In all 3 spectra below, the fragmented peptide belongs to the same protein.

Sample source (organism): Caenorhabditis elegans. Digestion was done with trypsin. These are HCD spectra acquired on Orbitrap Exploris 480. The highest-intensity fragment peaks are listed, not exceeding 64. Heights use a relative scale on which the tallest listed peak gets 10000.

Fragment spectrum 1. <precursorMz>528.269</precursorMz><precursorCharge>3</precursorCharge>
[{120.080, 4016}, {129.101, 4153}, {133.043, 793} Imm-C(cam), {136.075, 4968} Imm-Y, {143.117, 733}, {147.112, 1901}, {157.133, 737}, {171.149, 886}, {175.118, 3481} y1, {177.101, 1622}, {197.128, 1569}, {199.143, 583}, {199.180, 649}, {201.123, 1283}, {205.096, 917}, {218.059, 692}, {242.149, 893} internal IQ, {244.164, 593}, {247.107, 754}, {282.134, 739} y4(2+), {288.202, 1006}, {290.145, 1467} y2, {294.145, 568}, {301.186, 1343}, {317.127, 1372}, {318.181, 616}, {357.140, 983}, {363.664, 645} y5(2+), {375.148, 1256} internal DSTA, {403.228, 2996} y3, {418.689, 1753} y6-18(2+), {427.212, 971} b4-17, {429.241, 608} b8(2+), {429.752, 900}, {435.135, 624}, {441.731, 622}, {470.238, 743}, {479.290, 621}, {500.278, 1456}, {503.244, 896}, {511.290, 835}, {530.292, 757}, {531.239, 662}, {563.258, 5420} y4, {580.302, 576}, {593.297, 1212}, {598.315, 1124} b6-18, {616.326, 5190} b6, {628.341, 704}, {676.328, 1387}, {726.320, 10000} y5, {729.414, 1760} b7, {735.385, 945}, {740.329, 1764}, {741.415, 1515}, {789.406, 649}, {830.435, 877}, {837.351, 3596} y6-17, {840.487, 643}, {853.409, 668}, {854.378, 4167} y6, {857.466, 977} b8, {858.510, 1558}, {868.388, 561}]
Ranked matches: {"LKDSTAIQYC(+57.02)IDR": "98%"}

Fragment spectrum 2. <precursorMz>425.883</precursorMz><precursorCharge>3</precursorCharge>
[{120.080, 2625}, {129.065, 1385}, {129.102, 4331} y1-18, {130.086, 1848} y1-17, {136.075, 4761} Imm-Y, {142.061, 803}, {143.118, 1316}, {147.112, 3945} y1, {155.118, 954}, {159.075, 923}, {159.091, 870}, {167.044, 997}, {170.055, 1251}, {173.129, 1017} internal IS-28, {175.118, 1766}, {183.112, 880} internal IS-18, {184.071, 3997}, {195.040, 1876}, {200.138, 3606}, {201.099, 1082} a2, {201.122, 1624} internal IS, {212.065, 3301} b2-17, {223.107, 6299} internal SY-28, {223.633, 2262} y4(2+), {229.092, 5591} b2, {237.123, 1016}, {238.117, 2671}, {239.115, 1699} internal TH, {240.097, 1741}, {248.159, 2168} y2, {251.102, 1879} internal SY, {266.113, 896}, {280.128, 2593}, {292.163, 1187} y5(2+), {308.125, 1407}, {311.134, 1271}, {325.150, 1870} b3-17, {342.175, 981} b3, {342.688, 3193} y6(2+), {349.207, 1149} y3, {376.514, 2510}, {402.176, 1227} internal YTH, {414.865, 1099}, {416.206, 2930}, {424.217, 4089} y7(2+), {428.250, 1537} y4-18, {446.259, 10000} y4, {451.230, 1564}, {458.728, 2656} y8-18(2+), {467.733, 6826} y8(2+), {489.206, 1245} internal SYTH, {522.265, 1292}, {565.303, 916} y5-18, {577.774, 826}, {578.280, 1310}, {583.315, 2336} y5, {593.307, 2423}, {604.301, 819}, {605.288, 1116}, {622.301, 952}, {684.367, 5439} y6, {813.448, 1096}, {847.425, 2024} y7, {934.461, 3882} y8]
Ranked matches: {"NNISYTHPTTK": "99%"}

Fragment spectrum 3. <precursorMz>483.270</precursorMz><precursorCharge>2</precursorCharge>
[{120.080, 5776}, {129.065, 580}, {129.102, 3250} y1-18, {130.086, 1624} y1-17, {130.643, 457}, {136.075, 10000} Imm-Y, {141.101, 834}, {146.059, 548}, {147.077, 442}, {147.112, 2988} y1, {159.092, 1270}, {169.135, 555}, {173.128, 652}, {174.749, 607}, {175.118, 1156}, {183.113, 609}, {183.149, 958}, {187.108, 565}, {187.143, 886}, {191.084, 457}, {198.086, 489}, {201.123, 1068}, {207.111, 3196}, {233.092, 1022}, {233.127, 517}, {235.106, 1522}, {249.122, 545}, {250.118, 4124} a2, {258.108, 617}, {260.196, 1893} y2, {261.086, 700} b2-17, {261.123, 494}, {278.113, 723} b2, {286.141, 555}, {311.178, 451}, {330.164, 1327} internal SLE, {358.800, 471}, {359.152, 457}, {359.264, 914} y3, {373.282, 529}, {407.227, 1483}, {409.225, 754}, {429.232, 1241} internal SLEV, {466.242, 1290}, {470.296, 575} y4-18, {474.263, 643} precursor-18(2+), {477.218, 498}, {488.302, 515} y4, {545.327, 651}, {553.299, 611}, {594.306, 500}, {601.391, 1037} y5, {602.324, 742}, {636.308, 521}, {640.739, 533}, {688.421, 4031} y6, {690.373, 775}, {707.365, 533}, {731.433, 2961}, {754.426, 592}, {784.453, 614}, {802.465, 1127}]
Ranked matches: {"NYSLEVIK": "99%"}

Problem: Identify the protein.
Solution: Bifunctional glyoxylate cycle protein (icl-1, Q10663).

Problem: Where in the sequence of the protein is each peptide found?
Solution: LKDSTAIQYCIDR (262-274), NNISYTHPTTK (576-586), NYSLEVIK (745-752).

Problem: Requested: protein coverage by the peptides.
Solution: 3% coverage, from 32 of 968 residues.